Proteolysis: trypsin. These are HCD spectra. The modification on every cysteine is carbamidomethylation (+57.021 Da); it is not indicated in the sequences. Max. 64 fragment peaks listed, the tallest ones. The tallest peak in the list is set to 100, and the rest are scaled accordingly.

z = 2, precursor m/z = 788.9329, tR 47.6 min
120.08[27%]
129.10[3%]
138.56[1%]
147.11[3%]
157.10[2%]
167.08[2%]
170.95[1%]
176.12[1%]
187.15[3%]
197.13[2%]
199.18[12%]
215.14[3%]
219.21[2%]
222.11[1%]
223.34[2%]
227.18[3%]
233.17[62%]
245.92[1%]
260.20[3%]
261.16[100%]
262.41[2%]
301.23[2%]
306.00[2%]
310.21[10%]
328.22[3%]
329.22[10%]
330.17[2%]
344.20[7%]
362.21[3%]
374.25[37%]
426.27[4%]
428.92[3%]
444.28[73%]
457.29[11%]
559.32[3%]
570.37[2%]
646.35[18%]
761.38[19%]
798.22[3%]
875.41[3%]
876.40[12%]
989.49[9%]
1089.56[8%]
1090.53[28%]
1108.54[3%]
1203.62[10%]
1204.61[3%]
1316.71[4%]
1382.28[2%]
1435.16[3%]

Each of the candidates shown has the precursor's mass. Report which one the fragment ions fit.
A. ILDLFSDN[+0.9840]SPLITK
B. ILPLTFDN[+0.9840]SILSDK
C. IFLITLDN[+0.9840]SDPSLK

Choice C, IFLITLDN[+0.9840]SDPSLK.

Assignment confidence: 0.99
Interpreted peaks: b2 261.16, y4 444.28, a2 233.17, b3 374.25, y10 1090.53, imm(F) 120.08, y7 761.38, y6 646.35, int. LI-28 199.18, y8 876.40, int. LIT-18 310.21, y3-18 329.22, y11 1203.62, y9 989.49, y4-18 426.27, y12 1316.71, y2 260.20, y1-18 129.10, y1 147.11, int. LI 227.18, int. IT-28 187.15, int. LIT 328.22, y5 559.32, int. IT 215.14, int. TLD 330.17, b5-18 570.37